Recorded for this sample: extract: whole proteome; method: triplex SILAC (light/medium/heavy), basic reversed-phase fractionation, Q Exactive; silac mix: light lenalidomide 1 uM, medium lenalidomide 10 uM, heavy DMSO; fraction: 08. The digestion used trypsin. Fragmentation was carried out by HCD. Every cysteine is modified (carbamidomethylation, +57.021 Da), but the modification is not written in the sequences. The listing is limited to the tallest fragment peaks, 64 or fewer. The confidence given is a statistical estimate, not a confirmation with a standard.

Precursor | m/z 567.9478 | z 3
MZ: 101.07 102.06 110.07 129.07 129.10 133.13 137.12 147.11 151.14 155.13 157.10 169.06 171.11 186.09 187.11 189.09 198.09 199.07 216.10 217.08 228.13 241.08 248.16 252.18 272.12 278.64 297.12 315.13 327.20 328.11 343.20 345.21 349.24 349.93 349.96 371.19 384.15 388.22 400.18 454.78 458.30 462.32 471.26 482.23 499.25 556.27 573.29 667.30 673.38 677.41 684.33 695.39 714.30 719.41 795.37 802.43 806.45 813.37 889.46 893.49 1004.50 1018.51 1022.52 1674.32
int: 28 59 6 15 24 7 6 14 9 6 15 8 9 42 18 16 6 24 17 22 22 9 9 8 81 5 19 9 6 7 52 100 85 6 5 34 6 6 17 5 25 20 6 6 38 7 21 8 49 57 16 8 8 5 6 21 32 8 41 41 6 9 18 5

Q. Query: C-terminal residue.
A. K, that is, lysine.

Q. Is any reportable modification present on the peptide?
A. Nope.

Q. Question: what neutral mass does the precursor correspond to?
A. A neutral mass of 1700.822 Da follows from (m/z − 1.00728) × 3.

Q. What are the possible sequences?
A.
  VGDVQGQESESQLPTK (99%)

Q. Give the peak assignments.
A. 147.11 is y1+ +K, 248.16 is y2+ +T, 345.21 is y3+ +P, 458.30 is y4+ +L, 673.38 is y6+ +SQ, 802.43 is y7+ +E, 889.46 is y8+ +S, 1018.51 is y9+ +E, 157.10 is b2+ +VG, 272.12 is b3+ +D, 371.19 is b4+ +V, 499.25 is b5+ +Q, 556.27 is b6+ +G, 684.33 is b7+ +Q, 813.37 is b8+ +E, 327.20 is y3-H2O+, 482.23 is b5-NH3+, 667.30 is b7-NH3+, 795.37 is b8-H2O+, 129.10 is a2+, 343.20 is a4+, 297.12 is int. GQE-H2O, 315.13 is int. GQE, 400.18 is int. GDVQ, 101.07 is Imm-Q, 102.06 is Imm-E

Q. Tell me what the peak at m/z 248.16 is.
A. The peak at m/z 248.16 is assigned to y2+, which represents the last 2 residues (TK), charge 1+.

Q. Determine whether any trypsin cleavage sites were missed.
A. No site was missed.

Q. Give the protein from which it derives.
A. Deubiquitinating protein VCPIP1 (VCPIP1, Q96JH7), residues 676 to 691.